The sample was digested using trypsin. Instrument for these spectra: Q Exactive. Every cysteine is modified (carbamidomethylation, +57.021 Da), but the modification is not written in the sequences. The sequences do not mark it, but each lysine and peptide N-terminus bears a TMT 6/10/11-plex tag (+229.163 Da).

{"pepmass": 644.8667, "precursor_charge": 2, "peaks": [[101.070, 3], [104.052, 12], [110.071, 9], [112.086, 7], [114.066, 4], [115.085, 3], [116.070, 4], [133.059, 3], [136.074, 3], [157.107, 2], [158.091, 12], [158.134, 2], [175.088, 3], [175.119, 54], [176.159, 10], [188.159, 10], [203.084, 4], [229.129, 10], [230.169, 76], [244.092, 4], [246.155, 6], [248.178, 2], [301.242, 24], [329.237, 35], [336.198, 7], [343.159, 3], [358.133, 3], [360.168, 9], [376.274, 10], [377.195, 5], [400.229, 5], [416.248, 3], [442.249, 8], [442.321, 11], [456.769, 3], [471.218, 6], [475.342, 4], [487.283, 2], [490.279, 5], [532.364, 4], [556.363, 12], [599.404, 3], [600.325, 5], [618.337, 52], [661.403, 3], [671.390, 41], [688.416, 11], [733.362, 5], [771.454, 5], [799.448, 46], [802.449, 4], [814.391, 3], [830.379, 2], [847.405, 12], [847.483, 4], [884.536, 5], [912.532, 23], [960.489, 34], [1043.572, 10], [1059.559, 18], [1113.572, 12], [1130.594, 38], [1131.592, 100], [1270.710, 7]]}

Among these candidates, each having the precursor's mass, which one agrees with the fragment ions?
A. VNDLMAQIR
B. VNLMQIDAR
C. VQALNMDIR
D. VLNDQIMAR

D (VLNDQIMAR).

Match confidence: 99%
Peaks accounted for: imm(Q) (101.070) | imm(M) (104.052) | imm(R-NH3) (112.086) | y1-H2O (157.107) | y1-NH3 (158.091) | int(MA-CO) (175.088) | y1 (175.119) | int(MA) (203.084) | y2-NH3 (229.129) | whole tag (230.169) | int(DQ) (244.092) | y2 (246.155) | a1 (301.242) | b1 (329.237) | int(LND) (343.159) | int(NDQ) (358.133) | y3-NH3 (360.168) | y3 (377.195) | b2 (442.321) | int(LNDQ) (471.218) | y4 (490.279) | b3 (556.363) | y5 (618.337) | b4 (671.390) | y6 (733.362) | a5 (771.454) | b5 (799.448) | y7-NH3 (830.379) | y7 (847.405) | a6 (884.536) | b6 (912.532) | y8 (960.489) | b7 (1043.572)